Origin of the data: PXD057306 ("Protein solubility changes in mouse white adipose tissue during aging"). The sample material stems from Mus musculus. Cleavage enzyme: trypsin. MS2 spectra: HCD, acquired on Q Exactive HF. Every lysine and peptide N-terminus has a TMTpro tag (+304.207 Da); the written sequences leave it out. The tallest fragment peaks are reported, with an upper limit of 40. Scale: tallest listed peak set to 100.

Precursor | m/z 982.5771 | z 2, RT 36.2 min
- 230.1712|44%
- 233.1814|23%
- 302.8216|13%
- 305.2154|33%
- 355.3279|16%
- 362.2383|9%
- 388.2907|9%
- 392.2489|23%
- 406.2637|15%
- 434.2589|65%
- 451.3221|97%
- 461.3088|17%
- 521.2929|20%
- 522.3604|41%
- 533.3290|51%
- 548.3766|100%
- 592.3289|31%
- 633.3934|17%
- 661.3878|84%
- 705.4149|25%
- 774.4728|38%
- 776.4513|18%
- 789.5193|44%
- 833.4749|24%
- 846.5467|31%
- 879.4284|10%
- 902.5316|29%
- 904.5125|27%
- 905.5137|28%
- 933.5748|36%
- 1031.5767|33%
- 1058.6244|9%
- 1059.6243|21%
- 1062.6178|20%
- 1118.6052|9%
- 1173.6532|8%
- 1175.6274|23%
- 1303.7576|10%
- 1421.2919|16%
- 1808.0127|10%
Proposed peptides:
* EVQLQESGPQLK [0.60]
* EVQLEQSGPQLK [0.10]
The order of two neighbouring residues is in doubt.
Observed mass: 1963.140 Da
Peak labels for the leading candidate:
| m/z | ion |
|---|---|
| 451.3221 | y1+ |
| 661.3878 | b3+ |
| 434.2589 | b1+ |
| 533.3290 | b2+ |
| 789.5193 | y4+ |
| 774.4728 | b4+ |
| 933.5748 | y6+ |
| 305.2154 | whole tag |
| 1031.5767 | b6+ |
| 846.5467 | y5+ |
| 902.5316 | b5+ |
| 1175.6274 | b8+ |
| 1062.6178 | y7+ |
| 633.3934 | a3+ |
| 406.2637 | a1+ |
| 1303.7576 | y9+ |
| 1118.6052 | b7+ |
| 1173.6532 | y8-NH3+ |
Likely interfering peptide: SEALAGAPLDNAPK/2 at m/z 981.57, with b2+ 521.2929, y2+ 548.3766, b3+ 592.3289, b4+ 705.4149, b5+ 776.4513, b6+ 833.4749, b7+ 904.5125, y7+ 1058.6244